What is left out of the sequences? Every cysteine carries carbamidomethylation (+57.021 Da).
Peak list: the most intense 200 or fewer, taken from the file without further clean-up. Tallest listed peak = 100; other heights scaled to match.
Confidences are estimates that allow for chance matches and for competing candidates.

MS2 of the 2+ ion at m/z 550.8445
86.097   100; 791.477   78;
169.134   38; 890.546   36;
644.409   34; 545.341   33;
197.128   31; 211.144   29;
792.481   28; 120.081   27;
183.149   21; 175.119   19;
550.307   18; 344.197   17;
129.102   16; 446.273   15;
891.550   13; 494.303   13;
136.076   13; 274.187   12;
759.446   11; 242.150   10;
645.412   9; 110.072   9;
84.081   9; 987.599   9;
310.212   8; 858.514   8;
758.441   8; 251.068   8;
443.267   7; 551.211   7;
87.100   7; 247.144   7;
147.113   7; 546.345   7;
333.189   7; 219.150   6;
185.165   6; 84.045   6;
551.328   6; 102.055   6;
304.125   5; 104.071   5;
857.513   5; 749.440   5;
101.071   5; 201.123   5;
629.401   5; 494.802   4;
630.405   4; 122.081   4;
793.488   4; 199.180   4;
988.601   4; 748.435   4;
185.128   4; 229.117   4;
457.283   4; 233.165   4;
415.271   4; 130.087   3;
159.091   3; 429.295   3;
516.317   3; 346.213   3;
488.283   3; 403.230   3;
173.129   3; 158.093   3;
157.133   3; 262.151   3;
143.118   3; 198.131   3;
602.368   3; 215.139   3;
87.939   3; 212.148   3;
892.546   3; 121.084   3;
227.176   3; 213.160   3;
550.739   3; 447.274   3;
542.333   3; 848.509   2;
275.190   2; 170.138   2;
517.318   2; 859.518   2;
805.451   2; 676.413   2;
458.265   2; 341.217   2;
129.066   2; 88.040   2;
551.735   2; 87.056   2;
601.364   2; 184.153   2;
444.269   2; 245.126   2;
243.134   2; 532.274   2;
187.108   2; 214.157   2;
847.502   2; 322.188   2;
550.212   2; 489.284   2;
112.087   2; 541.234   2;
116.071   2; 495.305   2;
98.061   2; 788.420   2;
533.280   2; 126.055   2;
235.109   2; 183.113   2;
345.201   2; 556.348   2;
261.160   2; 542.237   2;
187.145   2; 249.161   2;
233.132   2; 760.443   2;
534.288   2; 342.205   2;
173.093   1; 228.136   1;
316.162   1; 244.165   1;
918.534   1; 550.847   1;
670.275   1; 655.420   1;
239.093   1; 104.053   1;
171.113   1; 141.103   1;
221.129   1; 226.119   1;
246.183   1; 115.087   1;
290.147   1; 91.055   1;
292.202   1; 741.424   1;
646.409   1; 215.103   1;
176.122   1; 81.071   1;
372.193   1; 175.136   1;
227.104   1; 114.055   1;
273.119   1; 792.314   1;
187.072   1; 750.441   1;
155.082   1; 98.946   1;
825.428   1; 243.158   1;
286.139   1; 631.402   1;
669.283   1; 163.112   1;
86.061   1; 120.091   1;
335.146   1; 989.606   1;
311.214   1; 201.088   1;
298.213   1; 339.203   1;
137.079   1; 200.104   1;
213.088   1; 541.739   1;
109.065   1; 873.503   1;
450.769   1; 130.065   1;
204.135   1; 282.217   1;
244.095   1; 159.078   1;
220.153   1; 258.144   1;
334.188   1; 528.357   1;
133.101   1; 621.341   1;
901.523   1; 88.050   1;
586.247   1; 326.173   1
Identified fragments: 175.119 y1, 262.151 y2, 333.189 y3, 446.273 y4, 545.341 y5, 644.409 y6, 791.477 y7, 890.546 y8, 987.599 y9, 494.303 y9++, 211.144 b2, 310.212 b3, 457.283 b4, 556.348 b5, 655.420 b6, 158.093 y1-NH3, 245.126 y2-NH3, 316.162 y3-NH3, 292.202 b3-H2O, 183.149 a2, 282.217 a3, 528.357 a5, 542.333 precursor-NH3++, 550.847 precursor++, 157.133 internal LA-CO, 159.078 internal AS, 169.134 internal PV-CO, 185.128 internal LA, 185.165 internal VL-CO, 197.128 internal PV, 213.160 internal VL, 219.150 internal VF-CO, 247.144 internal VF, 344.197 internal PVF, 346.213 internal VFV, 443.267 internal PVFV, 86.097 imm(L/I), 112.087 imm(R-NH3), 120.081 imm(F), 87.100 imm(L/I) M+1, 121.084 imm(F) M+1, 170.138 internal PV-CO M+1, 176.122 y1 M+1, 184.153 a2 M+1, 198.131 internal PV M+1, 212.148 b2 M+1, 220.153 internal VF-CO M+1, 311.214 b3 M+1, 345.201 internal PVF M+1, 444.269 internal PVFV M+1, 447.274 y4 M+1, 494.802 y9++ M+1, 495.305 y9++ M+2, 546.345 y5 M+1, 645.412 y6 M+1, 792.481 y7 M+1, 793.488 y7 M+2, 891.550 y8 M+1, 892.546 y8 M+2, 988.601 y9 M+1, 989.606 y9 M+2
Best candidate: LPVFVVLASR
Probability: 0.99
Modifications: none | Chemical formula: C53H89N13O12 | Precursor mass error: -0.8 ppm | Matched intensity: 64% | Order taken from the database: none

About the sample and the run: Source organism: Pocillopora acuta. Sample conditions: material: whole larvae (pool of 10); time: stage 4 settler. The digest was prepared with trypsin. These are HCD spectra acquired on Q Exactive HF.